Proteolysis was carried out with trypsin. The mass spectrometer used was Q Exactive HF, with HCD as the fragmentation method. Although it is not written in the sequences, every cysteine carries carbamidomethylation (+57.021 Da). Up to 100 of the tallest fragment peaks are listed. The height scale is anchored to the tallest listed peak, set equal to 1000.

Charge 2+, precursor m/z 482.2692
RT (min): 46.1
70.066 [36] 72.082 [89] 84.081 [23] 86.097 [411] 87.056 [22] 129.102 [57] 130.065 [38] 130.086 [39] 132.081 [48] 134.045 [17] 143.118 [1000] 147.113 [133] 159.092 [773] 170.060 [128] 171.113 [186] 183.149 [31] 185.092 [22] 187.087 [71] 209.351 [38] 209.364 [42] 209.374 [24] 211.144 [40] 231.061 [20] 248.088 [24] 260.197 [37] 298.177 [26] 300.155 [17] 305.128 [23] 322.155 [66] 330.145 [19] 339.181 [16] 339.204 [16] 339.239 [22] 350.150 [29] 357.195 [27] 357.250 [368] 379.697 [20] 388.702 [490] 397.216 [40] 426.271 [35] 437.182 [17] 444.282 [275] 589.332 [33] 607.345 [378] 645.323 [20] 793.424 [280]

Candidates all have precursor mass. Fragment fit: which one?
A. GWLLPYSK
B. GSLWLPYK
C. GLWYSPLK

It's C: GLWYSPLK. Ion types: b and y; matched: 4 for A, 1 for B and 9 for C.

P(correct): 99%
Peaks accounted for:
mz,ion
147.113,y_1
260.197,y_2
357.250,y_3
444.282,y_4
607.345,y_5
793.424,y_6
397.216,y_6²⁺
171.113,b_2
357.195,b_3
129.102,y_1-H2O
130.086,y_1-NH3
339.239,y_3-H2O
426.271,y_4-H2O
589.332,y_5-H2O
388.702,y_6-NH3²⁺
339.181,b_3-H2O
143.118,a_2
183.149,internal PL-CO
185.092,internal SP
211.144,internal PL
298.177,internal SPL
322.155,internal WY-CO
350.150,internal WY
437.182,internal WYS
70.066,P immonium
84.081,K-NH3 immonium
86.097,L/I immonium
159.092,W immonium